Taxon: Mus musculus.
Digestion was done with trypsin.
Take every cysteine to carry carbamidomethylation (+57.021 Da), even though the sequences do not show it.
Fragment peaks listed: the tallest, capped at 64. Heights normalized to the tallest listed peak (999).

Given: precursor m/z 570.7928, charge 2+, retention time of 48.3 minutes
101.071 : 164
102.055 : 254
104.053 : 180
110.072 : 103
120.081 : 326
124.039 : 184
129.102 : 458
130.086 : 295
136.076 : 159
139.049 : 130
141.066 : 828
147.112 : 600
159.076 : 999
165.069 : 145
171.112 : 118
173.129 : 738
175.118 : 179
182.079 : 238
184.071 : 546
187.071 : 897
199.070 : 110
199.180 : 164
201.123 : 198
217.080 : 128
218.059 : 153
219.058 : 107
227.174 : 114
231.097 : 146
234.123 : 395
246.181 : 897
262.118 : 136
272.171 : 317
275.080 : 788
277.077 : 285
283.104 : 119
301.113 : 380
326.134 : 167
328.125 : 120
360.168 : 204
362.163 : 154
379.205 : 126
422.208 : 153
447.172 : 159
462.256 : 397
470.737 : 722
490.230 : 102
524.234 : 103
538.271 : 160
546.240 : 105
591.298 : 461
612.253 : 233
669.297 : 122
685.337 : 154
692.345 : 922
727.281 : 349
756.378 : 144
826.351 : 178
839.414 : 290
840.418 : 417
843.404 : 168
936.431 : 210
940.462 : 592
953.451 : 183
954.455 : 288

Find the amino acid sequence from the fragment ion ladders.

Precursor record: m/z 570.7928 | charge 2+ | neutral mass 1139.571 Da.

y ladder from the C-terminus, baseline water + proton = 19.018:
y1 175.118: +156.100 = R
y2 272.171: +97.053 = P
y4 538.271: +266.100 = possibly E + H (order not shown)
y5 685.337: +147.066 = F
y6 756.378: +71.041 = A
y7 843.404: +87.026 = S
y8 940.462: +97.058 = P
Interval from the last y ion to the full peptide (MH+): 200.12 = possibly L/I + S, or T + V (order not shown)

From these steps alone: [gap 200.12]PSAF[gap 266.100]PR.

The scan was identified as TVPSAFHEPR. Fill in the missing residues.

Gap 200.12 -> TV (200.116)
Gap 266.100 -> HE (266.102)
Its calculated mass is 1139.572 Da, and the precursor gives 1139.571.

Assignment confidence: 0.99
Fragment matches: y1 175.12; y2 272.17; y4 538.27; y5 685.34; y6 756.38; y7 843.40; y7++ 422.21; y8 940.46; y8++ 470.74; b2 201.12; a2 173.13; internal PSAFHE 669.30; immonium E 102.06; immonium H 110.07; immonium F 120.08
Likely interfering peptide: GENFTETDVK (2+), giving y1 147.11; b2 187.07; y2 246.18; b3 301.11; y4 462.26; y5 591.30; y6 692.35; y7 839.41; y8 953.45